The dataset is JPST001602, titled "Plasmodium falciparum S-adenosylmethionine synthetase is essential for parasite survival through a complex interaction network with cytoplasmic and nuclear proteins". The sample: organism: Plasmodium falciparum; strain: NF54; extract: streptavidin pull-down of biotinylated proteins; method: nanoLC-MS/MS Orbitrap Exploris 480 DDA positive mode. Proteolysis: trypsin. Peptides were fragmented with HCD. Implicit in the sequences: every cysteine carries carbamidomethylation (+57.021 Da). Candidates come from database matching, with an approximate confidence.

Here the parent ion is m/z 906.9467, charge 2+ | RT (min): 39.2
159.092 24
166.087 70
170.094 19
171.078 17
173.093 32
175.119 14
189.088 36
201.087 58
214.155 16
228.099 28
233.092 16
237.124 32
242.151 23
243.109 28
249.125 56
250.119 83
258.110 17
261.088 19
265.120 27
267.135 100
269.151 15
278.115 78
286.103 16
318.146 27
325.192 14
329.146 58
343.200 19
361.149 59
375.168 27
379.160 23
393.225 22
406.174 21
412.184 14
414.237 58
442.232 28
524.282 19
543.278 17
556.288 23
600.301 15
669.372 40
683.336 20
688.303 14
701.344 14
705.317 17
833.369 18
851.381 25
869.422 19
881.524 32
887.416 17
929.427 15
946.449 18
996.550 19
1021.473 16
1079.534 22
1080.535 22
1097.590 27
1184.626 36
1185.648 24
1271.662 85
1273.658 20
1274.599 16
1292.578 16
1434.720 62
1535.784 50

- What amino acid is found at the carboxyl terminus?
  Arginine, R.

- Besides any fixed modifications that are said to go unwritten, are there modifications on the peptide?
  No modification to report.

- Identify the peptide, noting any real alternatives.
  NYTYSSTDLVLYFAR (99%)

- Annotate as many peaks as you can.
  175.119 y1
393.225 y3
556.288 y4
669.372 y5
881.524 y7
996.550 y8
1097.590 y9
1184.626 y10
1271.662 y11
1434.720 y12
1535.784 y13
278.115 b2
379.160 b3
261.088 b2-NH3
361.149 b3-H2O
250.119 a2

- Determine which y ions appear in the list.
  y1, y3, y4, y5, y7, y8, y9, y10, y11, y12 and y13.

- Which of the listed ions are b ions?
  b2 and b3.